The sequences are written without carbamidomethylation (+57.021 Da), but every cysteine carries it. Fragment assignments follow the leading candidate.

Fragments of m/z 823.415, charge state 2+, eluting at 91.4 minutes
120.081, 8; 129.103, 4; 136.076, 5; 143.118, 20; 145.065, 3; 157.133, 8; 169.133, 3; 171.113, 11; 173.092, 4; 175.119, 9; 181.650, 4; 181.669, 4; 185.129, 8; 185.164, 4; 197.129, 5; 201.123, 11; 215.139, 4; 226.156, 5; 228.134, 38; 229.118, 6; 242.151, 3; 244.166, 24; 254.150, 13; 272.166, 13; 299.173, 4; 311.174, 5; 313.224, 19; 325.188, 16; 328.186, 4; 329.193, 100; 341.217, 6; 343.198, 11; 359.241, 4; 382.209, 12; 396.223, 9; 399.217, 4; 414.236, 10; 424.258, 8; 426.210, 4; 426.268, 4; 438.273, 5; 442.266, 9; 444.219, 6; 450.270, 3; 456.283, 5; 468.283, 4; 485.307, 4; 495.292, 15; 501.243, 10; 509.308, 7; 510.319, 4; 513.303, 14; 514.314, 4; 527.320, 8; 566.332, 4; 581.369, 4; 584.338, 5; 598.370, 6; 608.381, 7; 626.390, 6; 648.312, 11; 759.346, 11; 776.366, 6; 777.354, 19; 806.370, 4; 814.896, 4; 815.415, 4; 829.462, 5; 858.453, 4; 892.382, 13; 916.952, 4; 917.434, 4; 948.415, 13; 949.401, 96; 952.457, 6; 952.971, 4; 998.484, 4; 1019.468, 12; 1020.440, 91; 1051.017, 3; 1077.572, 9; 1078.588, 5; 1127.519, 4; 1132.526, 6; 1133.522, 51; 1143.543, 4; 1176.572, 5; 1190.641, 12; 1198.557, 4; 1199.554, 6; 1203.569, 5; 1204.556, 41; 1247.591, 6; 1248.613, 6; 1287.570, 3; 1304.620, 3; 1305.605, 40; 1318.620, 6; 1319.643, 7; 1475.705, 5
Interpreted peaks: y1+ +R at 175.119 | y3+ +GP at 329.193 | y4+ +N(+0.98) at 444.219 | y5+ +G at 501.243 | y6+ +F at 648.312 | y7+ +E at 777.354 | y8+ +D at 892.382 | y9+ +G at 949.401 | y10+ +A at 1020.440 | y11+ +L at 1133.522 | y12+ +A at 1204.556 | y13+ +T at 1305.605 | y15+ +GL at 1475.705 | b2+ +AV at 171.113 | b3+ +G at 228.134 | b4+ +L at 341.217 | b5+ +T at 442.266 | b6+ +A at 513.303 | b7+ +L at 626.390 | y4-H2O+ at 426.210 | y7-H2O+ at 759.346 | b5-H2O+ at 424.258 | b6-H2O+ at 495.292 | b7-H2O+ at 608.381 | a2+ at 143.118 | a4+ at 313.224 | a6+ at 485.307 | parent-NH3++ at 814.896 | int(AL-CO) at 157.133 | int(TA) at 173.092 | int(AL) at 185.129 | int(LT-H2O) at 197.129 | int(LT) at 215.139 | int(LAG) at 242.151 | int(GLTA) at 343.198 | F immonium at 120.081
Sequences that fit:
#1 AVGLTALAGDEFGN(+0.98)GPR (confidence 0.99)
Molecular formula: C71H112N20O25; Monoisotopic mass: 1644.8107 Da; Intensity explained: 65%; Bonds covered: 14 of 16; Neutral mass: 1644.815 Da

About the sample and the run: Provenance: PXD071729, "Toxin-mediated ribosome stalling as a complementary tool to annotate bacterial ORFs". Sample organism: Mycobacterium tuberculosis H37Rv. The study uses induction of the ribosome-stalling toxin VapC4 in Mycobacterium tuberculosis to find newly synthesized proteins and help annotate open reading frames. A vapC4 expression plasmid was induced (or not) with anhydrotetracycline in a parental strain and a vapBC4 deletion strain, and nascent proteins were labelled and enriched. Protease: trypsin. What were the spectra measured on? Orbitrap Eclipse.